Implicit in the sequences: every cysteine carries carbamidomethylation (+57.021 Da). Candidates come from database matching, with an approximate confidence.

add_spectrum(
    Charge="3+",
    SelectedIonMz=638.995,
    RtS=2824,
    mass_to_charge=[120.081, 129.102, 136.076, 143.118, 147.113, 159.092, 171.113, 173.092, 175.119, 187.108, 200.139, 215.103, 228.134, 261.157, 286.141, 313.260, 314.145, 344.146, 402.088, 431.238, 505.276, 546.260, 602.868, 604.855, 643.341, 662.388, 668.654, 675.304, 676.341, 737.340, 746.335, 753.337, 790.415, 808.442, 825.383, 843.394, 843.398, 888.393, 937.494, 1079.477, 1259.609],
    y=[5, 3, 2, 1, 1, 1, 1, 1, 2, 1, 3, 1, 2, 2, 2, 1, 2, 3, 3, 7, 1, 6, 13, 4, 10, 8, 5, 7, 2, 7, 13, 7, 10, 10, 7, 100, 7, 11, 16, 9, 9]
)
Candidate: NIANQAVTFIPAEDQAGR (90%)
Molecular formula: C82H131N25O28
Bond coverage: 7 of 17
Protein match: Uncharacterized protein (CHLRE_06g261750v5, A0A2K3DMS8)
Location: 177-194
Order not fixed by the main ion series: N1-I2, A3-I10, Q15-G17
Assignments: 120.081 [imm(F)], 143.118 [int AV-28], 171.113 [int AV], 175.119 [y1], 200.139 [a2], 228.134 [b2], 261.157 [int FI], 314.145 [int ANQ], 431.238 [y4], 546.260 [y5], 675.304 [y6], 746.335 [y7], 825.383 [y8-18], 843.394 [y8]

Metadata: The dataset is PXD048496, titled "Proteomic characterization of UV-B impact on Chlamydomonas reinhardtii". This one is from Chlamydomonas reinhardtii. Sample conditions: material: cells, membrane-enriched pellet; treatment: UV-B; time: 16 h; medium: High Salt Medium. Digest: trypsin. Data were collected on Q Exactive HF.